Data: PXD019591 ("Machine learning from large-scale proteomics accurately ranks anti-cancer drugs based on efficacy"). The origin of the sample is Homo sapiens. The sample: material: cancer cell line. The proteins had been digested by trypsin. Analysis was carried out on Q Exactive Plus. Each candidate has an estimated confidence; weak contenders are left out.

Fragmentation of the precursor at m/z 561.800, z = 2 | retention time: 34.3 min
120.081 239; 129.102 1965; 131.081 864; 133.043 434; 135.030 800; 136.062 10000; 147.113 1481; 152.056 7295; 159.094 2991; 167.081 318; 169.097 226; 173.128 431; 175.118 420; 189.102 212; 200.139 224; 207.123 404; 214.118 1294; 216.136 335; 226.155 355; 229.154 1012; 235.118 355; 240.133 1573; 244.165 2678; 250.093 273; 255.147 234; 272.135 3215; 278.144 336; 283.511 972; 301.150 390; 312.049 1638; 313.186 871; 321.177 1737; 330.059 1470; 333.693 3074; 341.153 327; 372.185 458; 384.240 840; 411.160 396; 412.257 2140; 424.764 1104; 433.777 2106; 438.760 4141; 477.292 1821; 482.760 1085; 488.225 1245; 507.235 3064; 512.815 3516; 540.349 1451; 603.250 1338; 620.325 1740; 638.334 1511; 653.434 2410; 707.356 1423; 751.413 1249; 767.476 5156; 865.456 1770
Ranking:
  KENKIVPS(+79.97)K: 95%
PTMs: phosphorylation on S8 | Elemental formula: C46H84N13O17P | Calculated mass: 1121.5846 Da | Intensity explained: 27% | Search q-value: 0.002 | Organism: Homo sapiens | Measured neutral mass: 1121.585 Da | Residues whose order the peaks leave open: K1-E2, K4-V6, P7-S8
Peaks accounted for: 129.102 is y1-H2O, 147.113 is y1, 216.136 is y2-H3PO4, 240.133 is b2-H2O, 313.186 is y3-H3PO4, 372.185 is b3, 384.240 is y7-H3PO4++, 411.160 is y3, 412.257 is y4-H3PO4, 512.815 is precursor-H3PO4++, 653.434 is y6-H3PO4, 751.413 is y6, 767.476 is y7-H3PO4, 865.456 is y7